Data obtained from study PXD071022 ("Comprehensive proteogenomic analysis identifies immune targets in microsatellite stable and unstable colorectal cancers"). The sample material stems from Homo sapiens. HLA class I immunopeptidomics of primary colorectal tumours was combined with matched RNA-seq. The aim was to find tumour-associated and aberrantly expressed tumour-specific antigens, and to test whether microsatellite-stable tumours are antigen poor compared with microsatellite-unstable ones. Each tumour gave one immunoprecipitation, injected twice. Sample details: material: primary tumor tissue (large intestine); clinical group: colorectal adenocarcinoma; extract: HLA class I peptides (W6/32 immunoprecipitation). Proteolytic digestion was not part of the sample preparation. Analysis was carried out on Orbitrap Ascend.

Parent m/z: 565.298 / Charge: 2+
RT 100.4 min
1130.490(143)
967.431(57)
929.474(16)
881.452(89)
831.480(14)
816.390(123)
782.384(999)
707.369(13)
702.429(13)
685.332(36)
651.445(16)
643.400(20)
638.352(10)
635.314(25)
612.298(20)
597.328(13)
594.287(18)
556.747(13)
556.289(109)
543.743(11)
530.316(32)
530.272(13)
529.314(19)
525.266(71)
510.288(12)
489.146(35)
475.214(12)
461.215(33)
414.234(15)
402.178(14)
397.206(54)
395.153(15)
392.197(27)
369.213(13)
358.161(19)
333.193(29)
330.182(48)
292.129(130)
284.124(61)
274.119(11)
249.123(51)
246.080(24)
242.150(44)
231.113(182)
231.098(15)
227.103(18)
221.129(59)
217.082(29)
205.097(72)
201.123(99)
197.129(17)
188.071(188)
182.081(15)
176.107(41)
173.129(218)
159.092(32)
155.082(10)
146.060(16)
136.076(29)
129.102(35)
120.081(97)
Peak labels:
159.092	immonium W
173.129	a2
201.123	b2
205.097	y1
274.119	y2-H2O
284.124	int. PGE
292.129	y2
397.206	int. LPGE
402.178	y3-H2O
525.266	int. PGELQ
556.289	precursor-H2O 2+
597.328	b6
612.298	int. PGELQS
816.390	y7
929.474	y8
Best hit: TVLPGELQSW (confidence 99%)
Modifications: none; Calculated monoisotopic mass: 1128.5815 Da; From protein: Zinc finger protein 202 (ZNF202, O95125); Protein's organism: Homo sapiens; Neutral mass: 1128.581 Da; Residues the ladder does not order: T1-V2, P4-E6, L7-Q8